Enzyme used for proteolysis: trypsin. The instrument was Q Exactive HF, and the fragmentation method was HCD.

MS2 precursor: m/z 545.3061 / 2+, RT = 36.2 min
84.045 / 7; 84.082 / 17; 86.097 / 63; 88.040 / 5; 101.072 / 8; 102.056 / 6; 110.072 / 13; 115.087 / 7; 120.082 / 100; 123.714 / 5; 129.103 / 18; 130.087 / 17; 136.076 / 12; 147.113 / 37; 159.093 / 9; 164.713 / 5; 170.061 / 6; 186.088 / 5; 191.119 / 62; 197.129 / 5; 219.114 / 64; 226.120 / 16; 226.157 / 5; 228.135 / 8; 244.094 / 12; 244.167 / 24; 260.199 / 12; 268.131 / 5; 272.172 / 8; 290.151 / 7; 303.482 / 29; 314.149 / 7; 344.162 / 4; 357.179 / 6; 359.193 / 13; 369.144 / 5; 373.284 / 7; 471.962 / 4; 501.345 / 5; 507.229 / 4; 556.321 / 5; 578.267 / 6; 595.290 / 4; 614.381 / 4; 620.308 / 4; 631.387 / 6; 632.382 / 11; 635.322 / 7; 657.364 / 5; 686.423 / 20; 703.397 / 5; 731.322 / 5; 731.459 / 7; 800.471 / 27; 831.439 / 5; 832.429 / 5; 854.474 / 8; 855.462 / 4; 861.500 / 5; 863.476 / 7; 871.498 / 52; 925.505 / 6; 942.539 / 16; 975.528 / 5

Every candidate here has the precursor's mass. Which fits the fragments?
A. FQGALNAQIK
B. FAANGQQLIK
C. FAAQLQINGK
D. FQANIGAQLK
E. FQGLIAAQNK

B, i.e. FAANGQQLIK. Tally of matched b and y ions: 4 for A, 10 for B, 6 for C, 3 for D and 2 for E.

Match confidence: near certain, 99%
Peaks accounted for:
Imm-Q-NH3 84.045
Imm-K-NH3 84.082
Imm-L/I 86.097
Imm-Q 101.072
Imm-F 120.082
y1-H2O 129.103
y1-NH3 130.087
y1 147.113
AN internal 186.088
a2 191.119
b2 219.114
y2 260.199
b3 290.151
GQQ internal 314.149
y3 373.284
y4 501.345
y6 686.423
y7 800.471
y8-NH3 854.474
y8 871.498
b9-H2O 925.505
y9 942.539